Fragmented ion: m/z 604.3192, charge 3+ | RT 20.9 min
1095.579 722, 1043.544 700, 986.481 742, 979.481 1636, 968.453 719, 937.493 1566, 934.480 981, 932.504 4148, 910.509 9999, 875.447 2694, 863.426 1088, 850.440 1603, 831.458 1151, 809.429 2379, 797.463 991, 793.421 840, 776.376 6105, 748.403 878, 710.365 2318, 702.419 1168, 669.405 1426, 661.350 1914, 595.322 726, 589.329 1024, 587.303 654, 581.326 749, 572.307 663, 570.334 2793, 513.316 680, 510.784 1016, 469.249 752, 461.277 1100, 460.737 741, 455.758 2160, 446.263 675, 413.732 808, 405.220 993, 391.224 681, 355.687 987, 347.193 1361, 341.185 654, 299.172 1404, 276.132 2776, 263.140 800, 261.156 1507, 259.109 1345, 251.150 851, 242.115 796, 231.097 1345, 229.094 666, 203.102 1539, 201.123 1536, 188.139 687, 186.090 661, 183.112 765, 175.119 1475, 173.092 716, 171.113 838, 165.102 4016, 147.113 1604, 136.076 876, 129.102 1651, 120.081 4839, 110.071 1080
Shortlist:
#1 KAHLMEVQVNGGTVAEK, probability 99%
Mods: none
Elemental formula: C77H131N23O25S
Precursor mass error: -2.7 ppm
Matched intensity: 20%
Backbone bonds with an ion: 8 of 16
Protein: Large ribosomal subunit protein uL3 (RPL3, P39872)
Organism: Bos taurus
Measured neutral mass: 1809.936 Da
Order taken from the database: K1-M5, V9-N10, G11-T13, A15-E16
Fragment ions:
m/z 110.071: imm(H)
m/z 129.102: y1-H2O
m/z 147.113: y1
m/z 183.112: b2-NH3
m/z 347.193: y3
m/z 355.687: b6 2+
m/z 405.220: b7 2+
m/z 446.263: y4
m/z 460.737: b8-NH3 2+
m/z 469.249: b8 2+
m/z 581.326: b5
m/z 587.303: y6-NH3
m/z 661.350: y7
m/z 710.365: b6
m/z 809.429: b7
m/z 937.493: b8
Likely also present: FQTEIQTVNK (2+, m/z 604.32): y2 261.156, b2 276.132, y5 589.329, y6 702.419, y7 831.458, y8 932.504

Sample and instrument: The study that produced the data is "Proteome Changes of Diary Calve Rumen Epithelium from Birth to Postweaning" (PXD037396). Species sampled: Bos taurus. Sample conditions: strain: Holstein; material: rumen epithelium. The proteins were cleaved with trypsin. These are HCD spectra acquired on Q Exactive HF.